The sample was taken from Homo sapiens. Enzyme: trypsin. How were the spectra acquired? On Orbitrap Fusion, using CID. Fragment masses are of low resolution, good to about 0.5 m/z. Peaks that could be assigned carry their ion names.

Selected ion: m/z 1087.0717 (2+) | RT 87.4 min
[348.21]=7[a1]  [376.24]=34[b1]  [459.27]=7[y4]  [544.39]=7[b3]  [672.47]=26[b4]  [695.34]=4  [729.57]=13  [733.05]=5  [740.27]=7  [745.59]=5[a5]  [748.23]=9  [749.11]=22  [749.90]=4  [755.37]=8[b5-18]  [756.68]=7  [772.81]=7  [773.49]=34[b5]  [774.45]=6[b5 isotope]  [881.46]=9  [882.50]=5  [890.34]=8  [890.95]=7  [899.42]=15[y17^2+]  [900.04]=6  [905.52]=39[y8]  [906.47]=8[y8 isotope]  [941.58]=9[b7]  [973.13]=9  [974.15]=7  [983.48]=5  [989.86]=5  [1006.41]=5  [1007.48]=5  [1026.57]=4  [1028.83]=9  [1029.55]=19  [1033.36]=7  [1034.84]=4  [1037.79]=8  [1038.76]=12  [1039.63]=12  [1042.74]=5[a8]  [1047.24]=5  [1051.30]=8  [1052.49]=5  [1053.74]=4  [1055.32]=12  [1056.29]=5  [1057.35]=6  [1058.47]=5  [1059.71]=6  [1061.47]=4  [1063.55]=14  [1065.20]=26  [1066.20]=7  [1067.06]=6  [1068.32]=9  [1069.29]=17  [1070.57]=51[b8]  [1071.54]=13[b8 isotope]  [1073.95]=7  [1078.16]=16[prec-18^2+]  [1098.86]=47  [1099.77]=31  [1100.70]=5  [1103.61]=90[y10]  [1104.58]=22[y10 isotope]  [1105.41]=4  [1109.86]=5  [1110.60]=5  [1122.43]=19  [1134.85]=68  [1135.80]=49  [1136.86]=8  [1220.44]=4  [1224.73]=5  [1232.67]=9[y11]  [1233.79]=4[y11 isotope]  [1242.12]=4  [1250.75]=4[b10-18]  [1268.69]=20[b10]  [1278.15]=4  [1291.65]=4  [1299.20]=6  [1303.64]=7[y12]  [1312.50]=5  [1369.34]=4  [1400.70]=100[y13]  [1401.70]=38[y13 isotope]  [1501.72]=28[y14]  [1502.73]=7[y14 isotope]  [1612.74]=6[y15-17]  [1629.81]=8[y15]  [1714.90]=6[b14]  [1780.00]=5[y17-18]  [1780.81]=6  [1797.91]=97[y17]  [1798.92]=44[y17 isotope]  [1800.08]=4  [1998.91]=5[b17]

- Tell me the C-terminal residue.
  Arginine, written R.

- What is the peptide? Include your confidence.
  1. (tmtpro)-APAQTPAEPTPGYEVGQR (prob. 99%)

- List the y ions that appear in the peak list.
  y4, y8, y10, y11, y12, y13, y14, y15 and y17.